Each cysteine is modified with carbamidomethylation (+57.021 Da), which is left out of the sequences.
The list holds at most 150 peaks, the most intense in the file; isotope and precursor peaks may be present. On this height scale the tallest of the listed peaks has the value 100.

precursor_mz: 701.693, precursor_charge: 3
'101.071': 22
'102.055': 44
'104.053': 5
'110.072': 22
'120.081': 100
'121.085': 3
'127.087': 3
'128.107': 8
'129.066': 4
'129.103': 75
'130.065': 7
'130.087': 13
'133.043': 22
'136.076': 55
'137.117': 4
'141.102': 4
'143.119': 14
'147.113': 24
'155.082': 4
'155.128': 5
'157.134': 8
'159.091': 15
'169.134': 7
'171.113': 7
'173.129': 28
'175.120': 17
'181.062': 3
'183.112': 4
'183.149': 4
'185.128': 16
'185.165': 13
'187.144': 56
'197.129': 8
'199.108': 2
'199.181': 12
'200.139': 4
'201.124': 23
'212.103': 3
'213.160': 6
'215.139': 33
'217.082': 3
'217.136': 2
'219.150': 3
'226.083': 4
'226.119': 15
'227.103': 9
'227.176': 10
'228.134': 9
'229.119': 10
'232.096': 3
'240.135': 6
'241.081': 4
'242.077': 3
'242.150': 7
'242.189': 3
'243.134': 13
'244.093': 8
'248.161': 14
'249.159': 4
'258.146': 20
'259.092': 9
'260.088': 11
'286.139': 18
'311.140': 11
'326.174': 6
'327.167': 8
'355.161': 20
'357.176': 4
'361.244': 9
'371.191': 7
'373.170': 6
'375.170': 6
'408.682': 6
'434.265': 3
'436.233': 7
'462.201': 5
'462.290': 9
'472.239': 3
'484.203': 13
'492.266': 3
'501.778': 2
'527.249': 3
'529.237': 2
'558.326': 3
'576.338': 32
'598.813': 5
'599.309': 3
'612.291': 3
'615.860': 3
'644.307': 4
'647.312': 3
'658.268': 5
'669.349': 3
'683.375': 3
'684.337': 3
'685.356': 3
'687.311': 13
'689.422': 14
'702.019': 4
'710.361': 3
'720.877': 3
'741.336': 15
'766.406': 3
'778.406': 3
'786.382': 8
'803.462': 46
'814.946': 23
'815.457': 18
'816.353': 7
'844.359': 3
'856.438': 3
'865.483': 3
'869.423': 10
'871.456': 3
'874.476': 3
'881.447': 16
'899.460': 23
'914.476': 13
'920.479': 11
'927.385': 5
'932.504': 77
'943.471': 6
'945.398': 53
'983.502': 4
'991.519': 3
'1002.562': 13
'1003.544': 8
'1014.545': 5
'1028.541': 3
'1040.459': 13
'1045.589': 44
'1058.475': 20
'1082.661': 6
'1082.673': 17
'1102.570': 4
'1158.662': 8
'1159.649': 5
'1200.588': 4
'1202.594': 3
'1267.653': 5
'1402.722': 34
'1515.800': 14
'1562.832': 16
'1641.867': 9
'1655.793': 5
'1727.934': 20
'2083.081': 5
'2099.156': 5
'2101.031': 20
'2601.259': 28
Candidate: TLCSPQEELLENINTLTK, almost certain
Molecular formula: C89H151N23O33S; Monoisotopic mass: 2102.0565 Da; Explained intensity: 39%; Cleavages seen: 15 of 17; Source protein: SR-related CTD associated factor 11 (SCAF11, A0A8V0YU33); Organism: Gallus gallus; Precursor neutral mass: 2102.057 Da; Order not shown by the fragments: T1-L2, P5-Q6
Peak identities: y1+ +K (147.113); y2+ +T (248.161); y3+ +L (361.244); y4+ +T (462.290); y5+ +N (576.338); y6+ +I (689.422); y7+ +N (803.462); y8+ +E (932.504); y9+ +L (1045.589); y10+ +L (1158.662); y14+ (1641.867); b2+ +TL (215.139); b3+ +C (375.170); b4+ +S (462.201); b6+ +PQ (687.311); b7+ +E (816.353); b8+ +E (945.398); b9+ +L (1058.475); y1-H2O+ (129.103); y1-NH3+ (130.087); y5-H2O+ (558.326); y15-NH3++ (856.438); b2-H2O+ (197.129); b8-H2O+ (927.385); a2+ (187.144); PQE internal (355.161); LEN internal (357.176); PQEE internal (484.203); Imm-Q (101.071); Imm-E (102.055); Imm-C(cam) (133.043)

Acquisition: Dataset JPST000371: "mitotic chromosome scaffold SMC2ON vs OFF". The sample is from Gallus gallus. Recorded for this sample: material: mitotic chromosome scaffold; silac mix: SMC2 on versus SMC2 off. The protein sample was treated with trypsin for digestion. Recorded on LTQ Orbitrap Velos.